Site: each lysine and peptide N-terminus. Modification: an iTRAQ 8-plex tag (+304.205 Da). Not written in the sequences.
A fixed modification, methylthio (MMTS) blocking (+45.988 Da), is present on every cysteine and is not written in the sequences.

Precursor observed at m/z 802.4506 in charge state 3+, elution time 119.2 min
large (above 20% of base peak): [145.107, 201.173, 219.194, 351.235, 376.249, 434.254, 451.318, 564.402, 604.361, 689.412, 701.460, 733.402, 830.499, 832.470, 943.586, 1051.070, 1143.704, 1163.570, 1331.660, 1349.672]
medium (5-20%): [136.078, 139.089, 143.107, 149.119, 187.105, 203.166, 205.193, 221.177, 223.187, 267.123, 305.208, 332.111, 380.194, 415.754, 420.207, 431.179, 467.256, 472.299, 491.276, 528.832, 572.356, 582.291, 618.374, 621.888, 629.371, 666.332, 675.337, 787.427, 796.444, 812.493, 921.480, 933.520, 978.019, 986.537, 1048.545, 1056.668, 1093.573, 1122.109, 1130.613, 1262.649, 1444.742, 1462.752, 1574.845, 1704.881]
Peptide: EGLEVTDDVSIIEHLK (high)
Mods: only the fixed ones
Theoretical neutral mass: 2404.3311 Da
Intensity explained: 63%
Matched peaks:
  451.32 y1
  564.40 y2
  1163.57 b8
  733.40 b4
  701.46 y3
  832.47 b5
  1331.66 b10-H2O
  830.50 y4
  943.59 y5
  351.24 y3(2+)
  434.25 b1
  1349.67 b10
  1143.70 y7
  604.36 b3
  1048.55 b7
  472.30 y5(2+)
  1262.65 b9
  572.36 y7(2+)
  921.48 b14(2+)
  1704.88 b13
  933.52 b6
  491.28 b2
  415.75 y4(2+)
  1444.74 b11-H2O
  796.44 precursor-H2O(3+)
  1462.75 b11
  812.49 y4-H2O
  978.02 b15(2+)
  1056.67 y6
  380.19 internal-IEH
  621.89 y8(2+)
  986.54 y15(2+)
  431.18 internal-VTDD

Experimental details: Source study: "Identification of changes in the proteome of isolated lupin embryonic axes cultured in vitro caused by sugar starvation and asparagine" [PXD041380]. Species listed for the study: Lupinus albus and Lupinus mutabilis. Sample conditions: material: embryonic axes; time: 96 h in vitro culture; medium: Heller medium. Digestion protease: trypsin. Data were collected on Q Exactive.